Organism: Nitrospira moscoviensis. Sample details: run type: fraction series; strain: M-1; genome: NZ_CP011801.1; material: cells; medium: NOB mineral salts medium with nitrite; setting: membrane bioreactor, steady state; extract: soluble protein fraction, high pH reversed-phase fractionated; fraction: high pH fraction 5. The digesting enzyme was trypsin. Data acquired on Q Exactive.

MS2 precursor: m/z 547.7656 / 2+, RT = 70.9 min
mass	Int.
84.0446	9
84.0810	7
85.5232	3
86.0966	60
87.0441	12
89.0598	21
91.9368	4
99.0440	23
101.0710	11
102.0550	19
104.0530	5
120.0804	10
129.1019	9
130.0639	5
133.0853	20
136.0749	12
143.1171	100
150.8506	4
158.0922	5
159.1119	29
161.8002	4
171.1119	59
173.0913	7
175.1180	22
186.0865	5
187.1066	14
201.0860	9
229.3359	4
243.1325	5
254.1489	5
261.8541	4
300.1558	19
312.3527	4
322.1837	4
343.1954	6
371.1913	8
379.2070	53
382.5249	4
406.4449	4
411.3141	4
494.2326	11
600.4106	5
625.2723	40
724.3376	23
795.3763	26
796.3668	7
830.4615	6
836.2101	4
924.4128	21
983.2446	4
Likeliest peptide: GLEAVMDGFR (prob. 99%)
PTMs: none | Molecular formula: C47H75N13O15S | Monoisotopic mass: 1093.5226 Da | Intensity explained: 69% | Protein's organism: Nitrospira moscoviensis | Precursor neutral mass: 1093.517 Da
Peak labels: Imm-E-H2O 84.0446; Imm-L/I 86.0966; Imm-E 102.0550; Imm-M 104.0530; Imm-F 120.0804; a2 143.1171; y1-NH3 158.0922; b2 171.1119; int EA-CO 173.0913; y1 175.1180; int EA 201.0860; int LE 243.1325; b3 300.1558; y2 322.1837; a4 343.1954; b4 371.1913; y3 379.2070; y4 494.2326; y5 625.2723; y6 724.3376; y7 795.3763; y8 924.4128